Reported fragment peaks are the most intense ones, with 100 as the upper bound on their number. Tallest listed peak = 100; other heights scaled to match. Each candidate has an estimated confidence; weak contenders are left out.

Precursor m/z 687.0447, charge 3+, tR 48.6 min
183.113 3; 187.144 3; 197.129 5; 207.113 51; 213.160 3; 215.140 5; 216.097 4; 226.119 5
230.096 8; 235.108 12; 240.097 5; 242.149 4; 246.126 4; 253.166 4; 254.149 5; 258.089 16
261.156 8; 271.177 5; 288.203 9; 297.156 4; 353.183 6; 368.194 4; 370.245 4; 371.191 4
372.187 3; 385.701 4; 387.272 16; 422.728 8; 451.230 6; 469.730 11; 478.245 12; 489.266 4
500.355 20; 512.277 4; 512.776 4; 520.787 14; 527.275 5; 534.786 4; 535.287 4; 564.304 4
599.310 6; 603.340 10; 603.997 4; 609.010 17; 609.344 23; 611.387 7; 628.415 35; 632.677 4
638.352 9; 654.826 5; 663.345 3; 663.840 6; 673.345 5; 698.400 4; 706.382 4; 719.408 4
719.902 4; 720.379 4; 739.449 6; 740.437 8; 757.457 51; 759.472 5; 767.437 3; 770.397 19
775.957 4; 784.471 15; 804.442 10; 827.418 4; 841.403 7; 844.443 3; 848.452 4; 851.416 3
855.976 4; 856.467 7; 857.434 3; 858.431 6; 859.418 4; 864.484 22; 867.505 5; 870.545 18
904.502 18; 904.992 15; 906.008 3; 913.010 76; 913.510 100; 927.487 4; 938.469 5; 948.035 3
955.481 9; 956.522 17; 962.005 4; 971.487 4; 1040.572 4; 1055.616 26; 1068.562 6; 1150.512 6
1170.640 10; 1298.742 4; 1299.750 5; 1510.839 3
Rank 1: FSPC[Carbamidomethyl]IRKDGQIEQLVLR (confidence 99%)
Modified residues: carbamidomethylation on C4
Calculated mass: 2058.1044 Da
Precursor error: +3.8 ppm
Explained intensity: 66%
Cleavages seen: 13 of 16
From protein: Inactive rhomboid protein 2 (RHBDF2, Q6PJF5)
Protein positions: 473-489
Precursor neutral mass: 2058.112 Da
Order taken from the database: I5-R6, G9-Q10, L16-R17
Ion assignments: {"913.510": "y15++ 13C", "913.010": "y15++", "207.113": "a2", "757.457": "y6", "628.415": "y5", "1055.616": "y9", "609.344": "y15+++ 13C", "864.484": "y14++", "500.355": "y4", "770.397": "int PC[Carbamidomethyl]IRKD", "870.545": "y7", "904.502": "y15-NH3++", "956.522": "y16++", "609.010": "y15+++", "387.272": "y3", "258.089": "int PC[Carbamidomethyl]", "784.471": "y13++", "235.108": "b2", "1170.640": "y10", "288.203": "y2", "230.096": "int PC[Carbamidomethyl]-CO", "740.437": "y6-NH3", "611.387": "y5-NH3", "353.183": "int QIE-H2O", "739.449": "y6-H2O", "527.275": "int PC[Carbamidomethyl]IR", "271.177": "y2-NH3", "1299.750": "y11 13C", "855.976": "y14-NH3++", "371.191": "int QIE", "1298.742": "y11", "775.957": "y13-NH3++", "242.149": "int QI", "370.245": "y3-NH3", "719.408": "y12-NH3++", "213.160": "int LV", "372.187": "b6-H2O++"}

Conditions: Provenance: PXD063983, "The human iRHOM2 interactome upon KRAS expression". The sample is from Homo sapiens. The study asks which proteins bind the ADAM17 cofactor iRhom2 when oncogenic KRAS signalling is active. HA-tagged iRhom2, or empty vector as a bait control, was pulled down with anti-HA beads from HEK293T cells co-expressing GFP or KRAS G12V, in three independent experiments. The sample: material: cells (anti-HA immunoprecipitate); genotype: HA-iRhom2 wild type; treatment: KRAS G12V expression; medium: DMEM high glucose with 10% FBS; extract: anti-HA pull-down, on-bead tryptic digest. Peptides were produced with trypsin as the protease. Fragmentation: HCD; instrument: Q Exactive.